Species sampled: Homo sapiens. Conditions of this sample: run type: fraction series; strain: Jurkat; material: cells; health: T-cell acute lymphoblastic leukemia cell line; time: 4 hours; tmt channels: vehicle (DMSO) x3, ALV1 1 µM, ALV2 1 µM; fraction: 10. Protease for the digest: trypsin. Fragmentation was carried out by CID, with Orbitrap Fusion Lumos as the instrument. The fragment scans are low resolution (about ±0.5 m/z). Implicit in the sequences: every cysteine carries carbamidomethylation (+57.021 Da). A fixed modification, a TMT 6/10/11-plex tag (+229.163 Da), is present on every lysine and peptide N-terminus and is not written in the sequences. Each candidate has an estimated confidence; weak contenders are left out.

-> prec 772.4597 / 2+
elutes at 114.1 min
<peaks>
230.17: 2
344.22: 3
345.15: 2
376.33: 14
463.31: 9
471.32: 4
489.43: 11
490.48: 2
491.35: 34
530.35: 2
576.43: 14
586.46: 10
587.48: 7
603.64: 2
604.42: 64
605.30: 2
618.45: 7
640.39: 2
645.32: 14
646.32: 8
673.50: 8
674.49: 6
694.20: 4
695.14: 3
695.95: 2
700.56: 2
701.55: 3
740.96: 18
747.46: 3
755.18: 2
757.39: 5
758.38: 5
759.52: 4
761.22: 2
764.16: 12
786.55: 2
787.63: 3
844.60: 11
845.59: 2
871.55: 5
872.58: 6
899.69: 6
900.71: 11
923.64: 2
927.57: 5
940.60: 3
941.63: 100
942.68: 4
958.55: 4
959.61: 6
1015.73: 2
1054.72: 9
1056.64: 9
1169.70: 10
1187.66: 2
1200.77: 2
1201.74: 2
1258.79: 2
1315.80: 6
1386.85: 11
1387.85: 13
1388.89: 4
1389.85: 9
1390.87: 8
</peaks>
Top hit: DNADLLSPLK - 0.99
Mods: only the fixed ones | Calculated mass: 1542.9023 Da | Error: +1.6 ppm | Explained intensity: 15% | Bond coverage: 7 of 9 | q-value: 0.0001 | Taxon: Homo sapiens | Neutral mass: 1542.905 Da | Residues whose order the peaks leave open: D1-A3
Interpreted peaks: y1 376.33, y2 489.43, y3 586.46, y4 673.50, y5 786.55, y6 899.69, b3 530.35, b4 645.32, b6 871.55, b7 958.55, y2-H2O 471.32, b7-H2O 940.60, y2 M+1 490.48